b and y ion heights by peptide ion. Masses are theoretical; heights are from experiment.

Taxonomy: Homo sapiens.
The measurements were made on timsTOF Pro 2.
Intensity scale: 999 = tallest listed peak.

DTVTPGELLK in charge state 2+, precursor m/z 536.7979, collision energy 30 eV
217.082 487 b2
260.197 598 y2
316.150 111 b3
417.198 393 b4
514.251 413 b5
656.398 999 y6
757.445 766 y7
856.514 508 y8

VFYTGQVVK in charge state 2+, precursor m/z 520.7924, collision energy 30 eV
247.144 249 b2
410.207 270 b3
473.308 236 y4
530.330 535 y5
631.377 293 y6
696.335 293 b6
794.441 999 y7
795.404 446 b7
941.509 197 y8

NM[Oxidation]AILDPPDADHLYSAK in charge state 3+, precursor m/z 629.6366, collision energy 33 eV
305.182 347 y3
333.123 531 b3
446.207 280 b4
468.245 489 y4
558.770 577 y10^2
607.296 999 y11^2
664.810 322 y12^2
721.352 911 y13^2
777.894 673 y14^2
833.415 330 y7
1116.532 430 y10
1213.585 297 y11

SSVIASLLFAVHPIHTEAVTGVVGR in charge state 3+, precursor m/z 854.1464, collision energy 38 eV
387.224 495 b4
458.261 278 b5
658.377 579 b7
687.415 853 y7
736.902 551 y14^2
771.461 297 b8
786.436 415 y15^2
786.948 547 b15^2
821.955 778 y16^2
895.489 556 y17^2
952.031 730 y18^2
988.542 570 y10
989.567 650 b10
1008.573 547 y19^2
1052.089 420 y20^2
1087.608 504 y21^2
1088.635 551 b11
1115.615 999 b22^2
1125.601 217 y11
1144.150 434 y22^2
1335.738 264 y13

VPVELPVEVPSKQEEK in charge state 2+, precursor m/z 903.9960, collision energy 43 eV
296.197 983 b3
425.239 596 b4
533.257 488 y4
538.324 906 b5
635.376 728 b6
734.445 612 b7
845.436 852 y7
962.556 713 b9
1073.547 658 y9
1269.668 465 y11
1382.753 426 y12
1402.794 635 b13
1511.795 256 y13
1660.879 999 b15

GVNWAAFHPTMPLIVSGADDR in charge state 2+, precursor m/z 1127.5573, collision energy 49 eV
290.146 395 y2
528.257 485 b5
620.263 992 y6
719.332 939 y7
746.362 708 b7
832.416 373 y8
883.421 917 b8
1081.521 999 b10
1371.694 731 y13
1508.753 522 y14